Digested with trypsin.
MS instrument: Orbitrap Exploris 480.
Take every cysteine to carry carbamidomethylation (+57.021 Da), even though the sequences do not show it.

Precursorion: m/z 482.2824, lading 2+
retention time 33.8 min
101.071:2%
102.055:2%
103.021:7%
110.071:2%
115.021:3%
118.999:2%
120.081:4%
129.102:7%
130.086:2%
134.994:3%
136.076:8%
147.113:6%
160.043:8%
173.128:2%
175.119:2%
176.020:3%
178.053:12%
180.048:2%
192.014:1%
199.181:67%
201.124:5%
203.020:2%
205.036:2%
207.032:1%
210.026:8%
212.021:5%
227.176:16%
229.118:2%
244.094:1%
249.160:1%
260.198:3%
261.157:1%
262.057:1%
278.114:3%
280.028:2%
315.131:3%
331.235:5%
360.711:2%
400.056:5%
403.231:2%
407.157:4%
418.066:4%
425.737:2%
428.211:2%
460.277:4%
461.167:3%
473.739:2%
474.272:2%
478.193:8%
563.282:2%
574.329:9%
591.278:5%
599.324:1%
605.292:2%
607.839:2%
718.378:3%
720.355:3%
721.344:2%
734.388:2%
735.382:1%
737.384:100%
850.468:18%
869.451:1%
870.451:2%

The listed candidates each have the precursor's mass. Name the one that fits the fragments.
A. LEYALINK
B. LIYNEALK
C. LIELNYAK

Answer: B
Matched b and y ion counts: 4 for A, 8 for B and 5 for C.

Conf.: confident, 99%
Peak assignments:
  102.055 imm E
  129.102 y1-18
  130.086 y1-17
  136.076 imm Y
  147.113 y1
  199.181 a2
  227.176 b2
  244.094 internal-NE
  260.198 y2
  278.114 internal-YN
  315.131 internal-NEA
  331.235 y3
  407.157 internal-YNE
  425.737 y7(2+)
  428.211 internal-NEAL
  460.277 y4
  478.193 internal-YNEA
  720.355 y6-17
  737.384 y6
  850.468 y7